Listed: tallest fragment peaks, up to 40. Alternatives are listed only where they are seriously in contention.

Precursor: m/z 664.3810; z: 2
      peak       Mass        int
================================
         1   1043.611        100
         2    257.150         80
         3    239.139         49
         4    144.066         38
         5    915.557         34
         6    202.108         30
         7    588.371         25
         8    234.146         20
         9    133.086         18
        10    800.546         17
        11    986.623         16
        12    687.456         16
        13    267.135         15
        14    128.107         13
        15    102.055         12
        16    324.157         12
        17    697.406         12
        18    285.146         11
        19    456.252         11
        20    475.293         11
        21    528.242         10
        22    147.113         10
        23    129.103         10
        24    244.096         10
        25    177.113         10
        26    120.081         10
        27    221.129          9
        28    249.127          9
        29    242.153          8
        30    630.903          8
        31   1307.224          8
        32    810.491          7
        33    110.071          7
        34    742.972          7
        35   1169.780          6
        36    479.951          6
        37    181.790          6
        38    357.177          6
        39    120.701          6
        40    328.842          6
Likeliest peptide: [Acetyl]-EIGADLVLQISK
Match probability: 0.99
Other possibilities: none close
Mods: acetylation on the N-terminus
Chemical formula: C59H102N14O20
From protein: Sorbitol dehydrogenase (SORD, Q00796)
Location: 215-226
Species: Homo sapiens
Peak labels: y10 at 1043.611 | a2 at 257.150 | a1 at 144.066 | y8 at 915.557 | y5 at 588.371 | y2 at 234.146 | b2-18 at 267.135 | imm(E) at 102.055 | b3-18 at 324.157 | b2 at 285.146 | y4 at 475.293 | y1 at 147.113 | y1-18 at 129.103 | internal-GAD at 244.096 | internal-LQ at 242.153 | internal-IGAD at 357.177

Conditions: The sample originates from Homo sapiens. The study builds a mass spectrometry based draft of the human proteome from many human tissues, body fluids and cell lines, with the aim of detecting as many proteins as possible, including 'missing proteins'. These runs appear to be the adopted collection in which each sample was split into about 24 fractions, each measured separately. Proteins were cut into peptides with trypsin. Fragmentation by HCD.